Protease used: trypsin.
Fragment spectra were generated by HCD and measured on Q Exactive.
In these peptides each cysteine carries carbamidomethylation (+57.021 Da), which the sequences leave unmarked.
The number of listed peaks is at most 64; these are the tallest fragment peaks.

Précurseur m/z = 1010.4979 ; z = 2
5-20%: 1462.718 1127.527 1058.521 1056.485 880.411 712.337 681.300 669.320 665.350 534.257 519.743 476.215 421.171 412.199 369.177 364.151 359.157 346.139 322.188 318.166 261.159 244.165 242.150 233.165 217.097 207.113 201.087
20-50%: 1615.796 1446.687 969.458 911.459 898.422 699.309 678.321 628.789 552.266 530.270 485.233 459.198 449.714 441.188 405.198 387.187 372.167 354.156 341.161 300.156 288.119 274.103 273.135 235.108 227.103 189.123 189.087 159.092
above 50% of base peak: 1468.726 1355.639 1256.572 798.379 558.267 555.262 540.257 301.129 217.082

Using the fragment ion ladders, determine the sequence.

A precursor at m/z 1010.4979 with charge 2+ means a neutral mass of 2018.981 Da.

For the y series, read from the C-terminus and start from water plus a proton (19.018):
y2 189.123: +170.105 = perhaps A + V, or G + L/I (order unknown)
y3 318.166: +129.043 = E
y4 405.198: +87.032 = S
y5 552.266: +147.068 = F
y6 665.350: +113.084 = L/I
y(n) 1462.718: +797.368 = a gap that this step does not resolve
The last y ion falls 557.27 short of MH+, which corresponds to a gap that this step does not resolve

b ladder, starting at 1.007 for a proton, read from the N-terminus:
b2 301.129: +300.122 = perhaps H + Y, or N + W (order unknown)
b3 372.167: +71.038 = A
b4 459.198: +87.031 = S
b5 558.267: +99.069 = V
b7 712.337: +154.070 = perhaps G + P (order unknown)
b8 898.422: +186.085 = W
b9 969.458: +71.036 = A
b10 1056.485: +87.027 = S
b11 1127.527: +71.042 = A
b12 1256.572: +129.045 = E
b13 1355.639: +99.067 = V
b14 1468.726: +113.087 = L/I
b15 1615.796: +147.070 = F

Partial sequence: <300.122>ASV<154.070>WASAEVLFSE<170.105>. Read L as L or I.

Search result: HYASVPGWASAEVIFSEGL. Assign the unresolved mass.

- HY: calculated 300.122, observed 300.122
- PG: calculated 154.074, observed 154.070
- GL: calculated 170.106, observed 170.105
Peptide mass: 2018.974 Da (calculated).

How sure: 0.99
Marked peaks: 189.123 [y2]; 318.166 [y3]; 405.198 [y4]; 552.266 [y5]; 665.350 [y6]; 1462.718 [y14]; 301.129 [b2]; 372.167 [b3]; 459.198 [b4]; 558.267 [b5]; 712.337 [b7]; 898.422 [b8]; 969.458 [b9]; 485.233 [b9++]; 1056.485 [b10]; 1127.527 [b11]; 1256.572 [b12]; 628.789 [b12++]; 1355.639 [b13]; 678.321 [b13++]; 1468.726 [b14]; 1615.796 [b15]; 300.156 [y3-H2O]; 387.187 [y4-H2O]; 534.257 [y5-H2O]; 354.156 [b3-H2O]; 441.188 [b4-H2O]; 540.257 [b5-H2O]; 880.411 [b8-H2O]; 519.743 [b10-H2O++]; 555.262 [b11-H2O++]; 669.320 [b13-H2O++]; 273.135 [a2]; 530.270 [a5]; 189.087 [internal SE-CO]; 201.087 [internal AE]; 207.113 [internal YA-CO]; 217.082 [internal SE]; 233.165 [internal IF-CO]; 235.108 [internal YA]; 261.159 [internal IF]; 274.103 [internal SEG]; 288.119 [internal SAE]; 341.161 [internal PGW]; 346.139 [internal FSE-H2O]; 359.157 [internal ASAE]; 364.151 [internal FSE]; 412.199 [internal PGWA]; 421.171 [internal FSEG]; 159.092 [W immonium]